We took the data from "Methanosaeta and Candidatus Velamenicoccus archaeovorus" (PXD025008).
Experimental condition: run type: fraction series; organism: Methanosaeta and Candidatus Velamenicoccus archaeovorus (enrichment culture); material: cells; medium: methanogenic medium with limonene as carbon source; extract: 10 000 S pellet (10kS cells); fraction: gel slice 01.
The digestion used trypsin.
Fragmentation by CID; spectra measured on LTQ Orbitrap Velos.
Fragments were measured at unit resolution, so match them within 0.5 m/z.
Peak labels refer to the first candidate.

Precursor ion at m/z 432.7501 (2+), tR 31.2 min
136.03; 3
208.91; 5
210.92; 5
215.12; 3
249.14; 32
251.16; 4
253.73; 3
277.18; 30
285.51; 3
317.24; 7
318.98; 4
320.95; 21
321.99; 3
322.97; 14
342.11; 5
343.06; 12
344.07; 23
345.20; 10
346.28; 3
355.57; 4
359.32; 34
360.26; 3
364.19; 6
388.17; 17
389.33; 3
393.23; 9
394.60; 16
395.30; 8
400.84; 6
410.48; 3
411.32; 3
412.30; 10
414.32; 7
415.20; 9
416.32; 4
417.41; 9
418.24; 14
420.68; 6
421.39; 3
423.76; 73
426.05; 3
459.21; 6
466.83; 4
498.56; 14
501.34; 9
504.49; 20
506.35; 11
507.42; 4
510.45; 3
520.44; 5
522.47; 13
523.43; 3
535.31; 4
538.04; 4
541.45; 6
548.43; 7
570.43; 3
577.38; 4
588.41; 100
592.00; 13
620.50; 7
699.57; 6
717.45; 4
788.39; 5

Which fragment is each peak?
317.24  y3
388.17  y4
501.34  y5
588.41  y6
277.18  b2
364.19  b3
548.43  b5
570.43  y6-H2O
459.21  b4-H2O
249.14  a2
423.76  parent-H2O^2+
389.33  y4 M+1

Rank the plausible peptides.
- YLSLAAAR: probable

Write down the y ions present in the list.
y3, y4, y5 and y6.